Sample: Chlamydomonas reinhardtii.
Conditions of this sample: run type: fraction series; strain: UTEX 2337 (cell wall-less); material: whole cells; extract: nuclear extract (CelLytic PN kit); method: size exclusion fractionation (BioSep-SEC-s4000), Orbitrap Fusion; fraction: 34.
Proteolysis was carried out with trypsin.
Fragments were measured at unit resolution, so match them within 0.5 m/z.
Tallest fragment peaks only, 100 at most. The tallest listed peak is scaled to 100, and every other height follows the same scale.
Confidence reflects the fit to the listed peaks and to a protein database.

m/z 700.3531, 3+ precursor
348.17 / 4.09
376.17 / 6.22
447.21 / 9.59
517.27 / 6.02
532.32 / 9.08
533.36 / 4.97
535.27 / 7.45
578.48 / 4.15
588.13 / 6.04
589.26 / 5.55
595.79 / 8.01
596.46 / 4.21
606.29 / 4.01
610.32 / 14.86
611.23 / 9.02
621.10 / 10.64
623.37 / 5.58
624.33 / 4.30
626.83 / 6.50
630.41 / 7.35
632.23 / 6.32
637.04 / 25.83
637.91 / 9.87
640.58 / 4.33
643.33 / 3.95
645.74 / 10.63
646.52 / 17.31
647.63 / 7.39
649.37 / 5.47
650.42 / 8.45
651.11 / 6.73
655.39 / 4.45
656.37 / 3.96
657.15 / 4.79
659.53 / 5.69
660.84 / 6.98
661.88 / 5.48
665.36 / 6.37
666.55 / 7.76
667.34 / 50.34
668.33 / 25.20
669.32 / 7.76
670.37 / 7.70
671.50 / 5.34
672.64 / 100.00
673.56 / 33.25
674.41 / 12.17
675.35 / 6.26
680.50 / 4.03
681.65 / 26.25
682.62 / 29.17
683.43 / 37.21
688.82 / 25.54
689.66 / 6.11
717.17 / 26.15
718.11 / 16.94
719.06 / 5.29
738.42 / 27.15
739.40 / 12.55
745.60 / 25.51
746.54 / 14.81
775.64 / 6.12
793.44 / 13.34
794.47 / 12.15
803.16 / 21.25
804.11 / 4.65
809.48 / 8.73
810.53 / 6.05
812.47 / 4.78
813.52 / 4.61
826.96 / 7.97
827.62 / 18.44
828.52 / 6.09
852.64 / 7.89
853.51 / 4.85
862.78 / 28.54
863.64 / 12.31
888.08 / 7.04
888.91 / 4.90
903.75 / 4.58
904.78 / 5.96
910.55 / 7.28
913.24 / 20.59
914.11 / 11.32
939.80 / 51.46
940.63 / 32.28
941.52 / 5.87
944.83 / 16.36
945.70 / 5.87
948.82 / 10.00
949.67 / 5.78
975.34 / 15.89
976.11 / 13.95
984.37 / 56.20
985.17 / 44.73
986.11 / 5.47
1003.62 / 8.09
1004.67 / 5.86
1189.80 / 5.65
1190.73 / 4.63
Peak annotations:
376.17,y4
447.21,y5
610.32,y6
667.34,y7
738.42,y8
809.48,y9
910.55,y10
348.17,b3
532.32,b5
793.44,b8
1003.62,b10
1189.80,b11
595.79,b11++
681.65,b13++
717.17,b14++
745.60,b15++
862.78,b17++
913.24,b18++
948.82,b19++
984.37,b20++
649.37,y7-H2O
650.42,y7-NH3
637.04,b12-H2O++
672.64,b13-H2O++
939.80,b19-H2O++
668.33,y7 isotope
739.40,y8 isotope
1004.67,b10 isotope
1190.73,b11 isotope
ID: LYALAGGFPLWTAAGYATAAN 90%
Formula: C100H143N23O27
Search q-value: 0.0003
Protein match: Uncharacterized protein (CHLRE_01g028850v5, A8HQC6)
Position in protein: 156-176
Species: Chlamydomonas reinhardtii